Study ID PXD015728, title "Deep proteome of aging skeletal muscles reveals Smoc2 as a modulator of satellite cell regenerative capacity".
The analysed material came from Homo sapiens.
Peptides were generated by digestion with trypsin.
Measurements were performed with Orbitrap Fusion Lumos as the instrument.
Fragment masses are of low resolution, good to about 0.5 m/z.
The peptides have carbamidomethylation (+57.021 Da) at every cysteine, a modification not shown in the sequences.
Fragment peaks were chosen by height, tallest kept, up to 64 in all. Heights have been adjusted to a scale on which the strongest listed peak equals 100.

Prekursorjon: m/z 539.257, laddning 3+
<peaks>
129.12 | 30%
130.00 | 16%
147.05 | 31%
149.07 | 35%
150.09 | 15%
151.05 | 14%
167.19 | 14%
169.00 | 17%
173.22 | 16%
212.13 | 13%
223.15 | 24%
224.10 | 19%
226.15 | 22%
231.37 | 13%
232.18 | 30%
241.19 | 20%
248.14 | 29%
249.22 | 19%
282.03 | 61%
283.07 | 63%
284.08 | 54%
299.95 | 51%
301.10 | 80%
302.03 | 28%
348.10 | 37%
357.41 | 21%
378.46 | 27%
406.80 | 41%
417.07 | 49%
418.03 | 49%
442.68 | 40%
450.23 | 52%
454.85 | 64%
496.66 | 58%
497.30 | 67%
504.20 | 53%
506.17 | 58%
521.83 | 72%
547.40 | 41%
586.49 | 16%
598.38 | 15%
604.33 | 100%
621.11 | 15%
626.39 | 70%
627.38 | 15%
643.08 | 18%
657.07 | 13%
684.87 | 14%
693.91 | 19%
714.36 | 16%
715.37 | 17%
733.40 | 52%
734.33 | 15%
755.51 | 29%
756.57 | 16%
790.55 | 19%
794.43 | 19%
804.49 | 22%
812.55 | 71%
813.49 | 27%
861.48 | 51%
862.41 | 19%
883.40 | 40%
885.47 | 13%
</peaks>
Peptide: TRAPAEEGAEGPSDTK - 0.99
Chemical formula: C65H106N20O28
Calculated monoisotopic mass: 1614.7485 Da
Explained intensity: 44%
Protein match: Zinc finger protein 516 (ZNF516, Q92618)
Species: Homo sapiens
Neutral mass: 1614.749 Da
Labelled peaks: {"y1-18": 129.12, "y1": 147.05, "b2-17": 241.19, "y2": 248.14, "b7^2": 378.46, "b8^2": 406.80, "b9^2": 442.68, "y4": 450.23, "b5": 497.30, "y5": 547.40, "a6": 598.38, "y6": 604.33, "b6": 626.39, "b14^2": 684.87, "y7-18": 715.37, "y7": 733.40, "y7 iso1": 734.33, "b7": 755.51, "b7 iso1": 756.57, "b8-18": 794.43, "y8": 804.49, "b8": 812.55, "b8 iso1": 813.49, "y9": 861.48, "y9 iso1": 862.41, "b9": 883.40}